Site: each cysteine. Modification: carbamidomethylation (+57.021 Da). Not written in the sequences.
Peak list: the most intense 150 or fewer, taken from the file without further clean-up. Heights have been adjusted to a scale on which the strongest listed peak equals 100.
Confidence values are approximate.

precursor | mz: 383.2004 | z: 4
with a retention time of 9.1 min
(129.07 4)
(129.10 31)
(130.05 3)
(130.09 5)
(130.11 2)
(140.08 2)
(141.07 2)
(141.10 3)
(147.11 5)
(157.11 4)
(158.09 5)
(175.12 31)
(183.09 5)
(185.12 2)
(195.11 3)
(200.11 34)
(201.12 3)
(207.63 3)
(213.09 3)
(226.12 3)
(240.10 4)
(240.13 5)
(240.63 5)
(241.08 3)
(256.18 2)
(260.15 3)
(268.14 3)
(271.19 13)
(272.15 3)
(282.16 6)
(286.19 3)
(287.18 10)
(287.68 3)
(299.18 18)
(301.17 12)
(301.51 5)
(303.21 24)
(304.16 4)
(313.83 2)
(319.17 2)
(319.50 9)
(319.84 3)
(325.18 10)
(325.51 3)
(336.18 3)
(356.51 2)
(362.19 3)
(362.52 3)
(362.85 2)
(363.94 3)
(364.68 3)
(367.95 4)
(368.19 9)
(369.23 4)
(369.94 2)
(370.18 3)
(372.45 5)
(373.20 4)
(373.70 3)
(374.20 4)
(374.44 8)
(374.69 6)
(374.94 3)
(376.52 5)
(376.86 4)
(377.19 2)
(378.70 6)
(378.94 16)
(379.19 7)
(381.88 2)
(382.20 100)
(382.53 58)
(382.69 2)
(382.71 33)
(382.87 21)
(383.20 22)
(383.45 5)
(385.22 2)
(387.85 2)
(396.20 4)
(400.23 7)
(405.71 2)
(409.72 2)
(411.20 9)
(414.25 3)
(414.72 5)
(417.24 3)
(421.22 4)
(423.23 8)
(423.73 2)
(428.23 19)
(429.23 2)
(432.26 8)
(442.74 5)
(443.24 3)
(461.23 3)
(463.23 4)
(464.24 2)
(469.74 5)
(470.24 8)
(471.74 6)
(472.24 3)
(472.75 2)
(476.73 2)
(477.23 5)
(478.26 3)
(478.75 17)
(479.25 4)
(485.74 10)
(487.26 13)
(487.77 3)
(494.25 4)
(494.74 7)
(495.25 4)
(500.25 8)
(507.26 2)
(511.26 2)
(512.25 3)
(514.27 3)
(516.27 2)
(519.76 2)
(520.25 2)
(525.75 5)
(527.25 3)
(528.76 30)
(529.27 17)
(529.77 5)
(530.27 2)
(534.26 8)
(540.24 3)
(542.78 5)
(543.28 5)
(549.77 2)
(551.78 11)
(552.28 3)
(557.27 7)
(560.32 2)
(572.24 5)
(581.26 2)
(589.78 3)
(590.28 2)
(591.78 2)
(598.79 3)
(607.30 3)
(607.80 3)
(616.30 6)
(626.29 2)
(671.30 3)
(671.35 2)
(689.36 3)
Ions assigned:
175.12,y1 +R
303.21,y2 +K
432.26,y3 +E
560.32,y4 +Q
689.36,y5 +E
423.23,y6^2 +R
487.26,y7^2 +Q
325.18,y7^3
551.78,y8^2 +E
368.19,y8^3
616.30,y9^2 +E
200.11,b1 +[+43.0058]-R
299.18,b2 +V
428.23,b3 +E
557.27,b4 +E
421.22,b6^2 +QR
485.74,b7^2 +E
549.77,b8^2 +Q
157.11,y1-H2O
158.09,y1-NH3
286.19,y2-NH3
414.25,y3-H2O
207.63,y3-H2O^2
272.15,y4-NH3^2
671.35,y5-H2O
336.18,y5-H2O^2
414.72,y6-NH3^2
478.26,y7-H2O^2
478.75,y7-NH3^2
542.78,y8-H2O^2
543.28,y8-NH3^2
607.30,y9-H2O^2
607.80,y9-NH3^2
282.16,b2-NH3
540.24,b4-NH3
476.73,b7-H2O^2
477.23,b7-NH3^2
271.19,a2
400.23,a3
378.70,precursor-H2O^4
378.94,precursor-NH3^4
383.20,precursor^4
325.51,y7^3 iso1
379.19,precursor-NH3^4 iso1
383.45,precursor^4 iso1
423.73,y6^2 iso1
429.23,b3 iso1
479.25,y7-NH3^2 iso1
487.77,y7^2 iso1
552.28,y8^2 iso1
Call: [+43.0058]-RVEEQREQEKR
Conf.: 99%
Calculated monoisotopic mass: 1528.7706 Da | Precursor mass error: +1.2 ppm | Matched intensity: 38% | Bonds covered: 10 of 10 | Protein's organism: Homo sapiens

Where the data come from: The sample comes from Homo sapiens. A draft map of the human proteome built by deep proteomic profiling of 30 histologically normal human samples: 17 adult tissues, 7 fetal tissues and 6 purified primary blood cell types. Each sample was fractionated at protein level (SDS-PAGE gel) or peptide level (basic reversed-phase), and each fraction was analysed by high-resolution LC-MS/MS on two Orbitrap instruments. Experimental condition: clinical group: histologically normal; time: adult; material: natural killer cells; extract: basic reversed-phase peptide fractionation; method: basic reversed-phase fractionation, LTQ Orbitrap Elite; fraction: 07. enzyme=trypsin. Precursor fragmentation: HCD.